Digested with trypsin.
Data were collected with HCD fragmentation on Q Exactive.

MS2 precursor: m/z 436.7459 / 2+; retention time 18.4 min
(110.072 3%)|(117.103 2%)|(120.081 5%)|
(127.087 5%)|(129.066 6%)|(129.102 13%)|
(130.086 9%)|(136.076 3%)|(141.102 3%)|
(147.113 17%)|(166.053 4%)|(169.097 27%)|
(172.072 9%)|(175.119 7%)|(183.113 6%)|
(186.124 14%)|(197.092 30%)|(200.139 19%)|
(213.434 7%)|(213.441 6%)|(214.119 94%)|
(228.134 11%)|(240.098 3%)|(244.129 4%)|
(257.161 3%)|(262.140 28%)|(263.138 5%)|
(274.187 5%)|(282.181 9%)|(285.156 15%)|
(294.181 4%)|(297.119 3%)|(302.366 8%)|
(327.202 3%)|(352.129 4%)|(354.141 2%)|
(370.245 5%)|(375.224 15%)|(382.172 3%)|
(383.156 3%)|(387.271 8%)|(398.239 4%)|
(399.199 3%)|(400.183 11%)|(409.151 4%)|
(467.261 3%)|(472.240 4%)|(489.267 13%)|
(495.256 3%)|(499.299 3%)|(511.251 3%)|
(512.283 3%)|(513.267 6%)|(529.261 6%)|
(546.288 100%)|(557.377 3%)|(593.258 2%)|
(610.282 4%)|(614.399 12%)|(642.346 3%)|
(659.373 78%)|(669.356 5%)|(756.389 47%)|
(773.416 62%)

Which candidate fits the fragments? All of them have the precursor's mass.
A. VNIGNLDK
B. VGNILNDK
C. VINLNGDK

Answer: A
For the b and y ions, the match counts are 9 for A, 4 for B and 5 for C.

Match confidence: 99%
Peaks accounted for: 129.10 y1-H2O, 130.09 y1-NH3, 147.11 y1, 172.07 int. GN, 186.12 a2, 197.09 b2-NH3, 200.14 int. NI-CO, 214.12 b2, 228.13 int. NI, 244.13 y2-H2O, 262.14 y2, 285.16 int. NIG, 327.20 b3, 375.22 y3, 398.24 int. IGNL, 399.20 int. NIGN, 400.18 int. GNLD, 472.24 y4-NH3, 489.27 y4, 529.26 y5-NH3, 546.29 y5, 642.35 y6-NH3, 659.37 y6, 756.39 y7-NH3, 773.42 y7